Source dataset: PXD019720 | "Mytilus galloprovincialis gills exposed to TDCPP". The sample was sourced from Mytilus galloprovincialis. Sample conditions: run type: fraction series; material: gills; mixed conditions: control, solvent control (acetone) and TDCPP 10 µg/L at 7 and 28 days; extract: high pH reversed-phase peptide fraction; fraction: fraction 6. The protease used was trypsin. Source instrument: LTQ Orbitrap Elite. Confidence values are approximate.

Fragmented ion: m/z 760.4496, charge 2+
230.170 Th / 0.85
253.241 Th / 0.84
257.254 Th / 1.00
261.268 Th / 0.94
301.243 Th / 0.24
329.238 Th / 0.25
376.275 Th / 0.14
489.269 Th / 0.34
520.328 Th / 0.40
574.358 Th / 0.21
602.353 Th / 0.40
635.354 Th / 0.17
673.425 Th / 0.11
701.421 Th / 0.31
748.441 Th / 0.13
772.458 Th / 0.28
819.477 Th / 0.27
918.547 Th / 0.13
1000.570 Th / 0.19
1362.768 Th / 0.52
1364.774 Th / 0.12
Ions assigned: 376.275 (y1) | 520.328 (y3) | 635.354 (y4) | 748.441 (y5) | 819.477 (y6) | 918.547 (y7) | 329.238 (b1) | 489.269 (b2) | 602.353 (b3) | 701.421 (b4) | 772.458 (b5) | 1000.570 (b7) | 301.243 (a1) | 574.358 (a3) | 673.425 (a4) | 230.170 (intact tag)
Peptide call: [TMT6plex]-VC[Carbamidomethyl]LVAIDGSK[TMT6plex]
Assignment confidence: almost certain, 99%
Elemental formula: C61[13C]8H120N14[15N]2O19S
Calculated mass: 1518.8845 Da
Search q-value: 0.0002
From protein: UspA domain-containing protein (MGAL_10B078756, A0A8B6DM95)
Position in protein: 11-20